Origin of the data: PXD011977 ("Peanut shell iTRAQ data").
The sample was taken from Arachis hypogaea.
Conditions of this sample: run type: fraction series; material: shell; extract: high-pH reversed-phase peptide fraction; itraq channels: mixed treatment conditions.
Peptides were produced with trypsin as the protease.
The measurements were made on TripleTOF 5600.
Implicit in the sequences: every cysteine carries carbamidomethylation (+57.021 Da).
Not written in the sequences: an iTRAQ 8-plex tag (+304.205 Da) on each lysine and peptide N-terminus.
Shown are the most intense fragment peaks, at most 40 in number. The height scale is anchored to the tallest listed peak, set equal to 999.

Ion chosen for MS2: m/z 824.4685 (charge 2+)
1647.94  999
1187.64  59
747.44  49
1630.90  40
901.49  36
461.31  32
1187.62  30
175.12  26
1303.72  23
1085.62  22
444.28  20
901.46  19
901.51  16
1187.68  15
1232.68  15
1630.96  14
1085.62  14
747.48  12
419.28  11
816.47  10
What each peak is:
175.12 y1+ +R
747.44 y7+
1187.64 y11+
461.31 b1+ +R
901.51 b5+
1085.62 b7+ +IA
1232.68 b8+ +F
1303.72 b9+ +A
1647.94 precursor+
Candidate sequences:
  RPVEDIAFAVAR [0.65]
  RPVEDLAFAVAR [0.35]
The I/L forms fit the peaks equally well.